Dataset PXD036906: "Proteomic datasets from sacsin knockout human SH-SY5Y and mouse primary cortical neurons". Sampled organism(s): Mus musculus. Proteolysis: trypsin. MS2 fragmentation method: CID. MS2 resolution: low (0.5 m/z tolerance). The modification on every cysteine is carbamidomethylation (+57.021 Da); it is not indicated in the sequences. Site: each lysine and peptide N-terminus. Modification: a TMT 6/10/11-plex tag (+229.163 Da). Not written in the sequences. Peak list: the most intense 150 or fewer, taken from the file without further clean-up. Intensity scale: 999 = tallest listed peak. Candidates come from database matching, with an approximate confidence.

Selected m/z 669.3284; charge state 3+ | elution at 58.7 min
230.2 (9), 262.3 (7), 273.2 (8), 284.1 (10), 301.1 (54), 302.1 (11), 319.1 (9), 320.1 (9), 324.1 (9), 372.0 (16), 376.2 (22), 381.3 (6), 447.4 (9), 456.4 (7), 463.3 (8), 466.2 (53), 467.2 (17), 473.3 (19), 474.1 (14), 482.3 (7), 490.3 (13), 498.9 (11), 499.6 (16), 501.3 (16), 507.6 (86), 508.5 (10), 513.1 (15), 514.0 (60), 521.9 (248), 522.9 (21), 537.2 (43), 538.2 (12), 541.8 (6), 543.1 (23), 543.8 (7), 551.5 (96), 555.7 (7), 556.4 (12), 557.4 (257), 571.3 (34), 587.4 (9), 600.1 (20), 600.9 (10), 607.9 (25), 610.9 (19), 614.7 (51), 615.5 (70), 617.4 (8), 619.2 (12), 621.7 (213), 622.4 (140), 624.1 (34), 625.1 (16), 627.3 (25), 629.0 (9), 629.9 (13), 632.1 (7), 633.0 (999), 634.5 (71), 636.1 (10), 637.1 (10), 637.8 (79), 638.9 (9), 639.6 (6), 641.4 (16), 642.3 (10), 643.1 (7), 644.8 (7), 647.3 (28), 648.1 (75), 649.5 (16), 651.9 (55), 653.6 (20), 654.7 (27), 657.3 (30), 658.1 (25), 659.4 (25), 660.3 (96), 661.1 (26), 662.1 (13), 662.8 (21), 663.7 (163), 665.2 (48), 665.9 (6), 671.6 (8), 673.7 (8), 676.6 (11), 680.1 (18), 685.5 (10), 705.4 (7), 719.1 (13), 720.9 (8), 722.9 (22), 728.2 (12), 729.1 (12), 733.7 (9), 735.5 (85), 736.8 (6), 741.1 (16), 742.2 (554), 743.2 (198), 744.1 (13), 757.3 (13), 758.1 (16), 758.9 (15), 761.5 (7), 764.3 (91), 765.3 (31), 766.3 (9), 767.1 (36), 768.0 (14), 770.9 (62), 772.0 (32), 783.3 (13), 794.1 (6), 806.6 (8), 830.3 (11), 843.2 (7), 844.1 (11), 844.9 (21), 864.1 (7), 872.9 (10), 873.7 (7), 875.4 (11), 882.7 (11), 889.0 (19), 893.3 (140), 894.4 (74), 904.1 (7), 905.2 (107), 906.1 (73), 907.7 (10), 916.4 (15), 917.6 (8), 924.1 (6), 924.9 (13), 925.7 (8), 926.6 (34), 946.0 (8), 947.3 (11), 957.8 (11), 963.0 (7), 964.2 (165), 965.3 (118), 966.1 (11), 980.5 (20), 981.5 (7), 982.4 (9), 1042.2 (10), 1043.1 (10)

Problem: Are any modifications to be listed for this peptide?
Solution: No modifications to list.

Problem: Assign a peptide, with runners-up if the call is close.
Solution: PNWDYHAEVQAFGSR (confidence 99%)

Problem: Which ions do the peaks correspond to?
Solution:
m/z 466.2: y4+
m/z 467.2: y4+ isotope
m/z 521.9: b6++
m/z 537.2: y5+
m/z 538.2: y5+ isotope
m/z 551.5: y10++
m/z 557.4: b7++
m/z 621.7: b8++
m/z 627.3: b3+
m/z 633.0: y11++
m/z 647.3: y6-H2O+
m/z 665.2: y6+
m/z 735.5: b10++
m/z 742.2: b4+
m/z 743.2: b4+ isotope
m/z 764.3: y7+
m/z 765.3: y7+ isotope
m/z 770.9: b11++
m/z 893.3: y8+
m/z 894.4: y8+ isotope
m/z 905.2: b5+
m/z 906.1: b5+ isotope
m/z 964.2: y9+
m/z 965.3: y9+ isotope